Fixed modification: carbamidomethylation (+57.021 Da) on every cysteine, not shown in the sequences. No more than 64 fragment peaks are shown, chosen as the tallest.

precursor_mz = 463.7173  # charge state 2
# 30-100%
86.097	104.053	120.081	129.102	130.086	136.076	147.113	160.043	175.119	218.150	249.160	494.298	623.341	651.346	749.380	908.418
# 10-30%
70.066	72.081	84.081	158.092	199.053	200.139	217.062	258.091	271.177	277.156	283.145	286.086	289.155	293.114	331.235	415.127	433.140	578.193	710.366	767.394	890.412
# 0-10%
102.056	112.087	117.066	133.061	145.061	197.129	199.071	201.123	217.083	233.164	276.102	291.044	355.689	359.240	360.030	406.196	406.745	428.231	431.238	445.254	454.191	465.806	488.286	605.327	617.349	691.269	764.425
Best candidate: (+27.99)-MGSEYLAK - 85%; or anything else - 15%
Modified residues: formylation on the N-terminus | Chemical formula: C40H63N9O14S | Calculated mass: 925.4215 Da | Matched intensity: 67% | Cleavages seen: 7 of 7 | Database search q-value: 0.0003 | Observed mass: 925.420 Da
Peaks accounted for: 86.097 [L/I immonium], 136.076 [Y immonium], 104.053 [M immonium], 147.113 [y1], 218.150 [y2], 160.043 [b1], 249.160 [internal-YL-CO], 129.102 [y1-H2O], 623.341 [y5], 749.380 [y7-H2O], 494.298 [y4], 130.086 [y1-NH3], 415.127 [b4-H2O], 84.081 [K-NH3 immonium], 578.193 [b5-H2O], 217.062 [b2], 767.394 [y7], 710.366 [y6], 331.235 [y3], 286.086 [b3-H2O], 199.053 [b2-H2O], 200.139 [y2-H2O], 433.140 [b4], 277.156 [internal-YL], 293.114 [internal-EY], 117.066 [internal-GS-CO], 145.061 [internal-GS], 201.123 [y2-NH3], 217.083 [internal-SE], 199.071 [internal-SE-H2O], 691.269 [b6-H2O], 276.102 [a3], 605.327 [y5-H2O], 355.689 [y6^2+], 406.196 [internal-EYL], 102.056 [E immonium]

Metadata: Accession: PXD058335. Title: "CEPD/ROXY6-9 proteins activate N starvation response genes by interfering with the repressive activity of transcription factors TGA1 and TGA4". Biological source: Arabidopsis thaliana. Sample conditions: strain: Col-0; material: root; treatment: biotin 150 µM, 1 h; extract: streptavidin pull-down of biotinylated proteins. Cleaved with trypsin. Instrument: Q Exactive HF. Fragment m/z values are singly charged equivalents where a charge could be assigned, and as recorded otherwise.